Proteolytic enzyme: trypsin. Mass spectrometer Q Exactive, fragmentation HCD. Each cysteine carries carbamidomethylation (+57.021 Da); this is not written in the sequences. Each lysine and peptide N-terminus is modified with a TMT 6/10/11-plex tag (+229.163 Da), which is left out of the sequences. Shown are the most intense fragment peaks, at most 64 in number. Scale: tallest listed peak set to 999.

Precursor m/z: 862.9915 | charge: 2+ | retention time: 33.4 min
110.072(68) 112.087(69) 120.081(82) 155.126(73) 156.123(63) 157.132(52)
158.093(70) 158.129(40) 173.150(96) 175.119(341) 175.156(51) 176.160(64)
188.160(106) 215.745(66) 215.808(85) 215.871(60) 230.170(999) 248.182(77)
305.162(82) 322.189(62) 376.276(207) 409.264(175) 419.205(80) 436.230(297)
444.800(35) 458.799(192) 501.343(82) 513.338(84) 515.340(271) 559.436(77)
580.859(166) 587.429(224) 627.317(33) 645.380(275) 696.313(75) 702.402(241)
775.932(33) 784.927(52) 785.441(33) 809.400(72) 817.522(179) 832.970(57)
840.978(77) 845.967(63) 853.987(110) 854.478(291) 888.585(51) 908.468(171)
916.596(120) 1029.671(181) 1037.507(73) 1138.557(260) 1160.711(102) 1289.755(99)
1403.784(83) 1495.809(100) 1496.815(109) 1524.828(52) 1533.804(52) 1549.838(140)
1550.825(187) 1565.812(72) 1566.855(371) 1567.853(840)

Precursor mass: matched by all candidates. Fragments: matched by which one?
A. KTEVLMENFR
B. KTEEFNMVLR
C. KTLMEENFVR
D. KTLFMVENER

A: KTEVLMENFR.

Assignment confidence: 99%
Marked peaks:
m/z 175.119: y1
m/z 322.189: y2
m/z 436.230: y3
m/z 696.313: y5
m/z 809.400: y6
m/z 908.468: y7
m/z 1037.507: y8
m/z 1138.557: y9
m/z 587.429: b1
m/z 817.522: b3
m/z 916.596: b4
m/z 1029.671: b5
m/z 515.340: b5^2
m/z 1160.711: b6
m/z 580.859: b6^2
m/z 1289.755: b7
m/z 645.380: b7^2
m/z 1403.784: b8
m/z 702.402: b8^2
m/z 775.932: b9^2
m/z 158.093: y1-17
m/z 305.162: y2-17
m/z 419.205: y3-17
m/z 559.436: a1
m/z 853.987: p-18^2
m/z 854.478: p-17^2
m/z 112.087: imm(R-17)
m/z 120.081: imm(F)
m/z 230.170: intact tag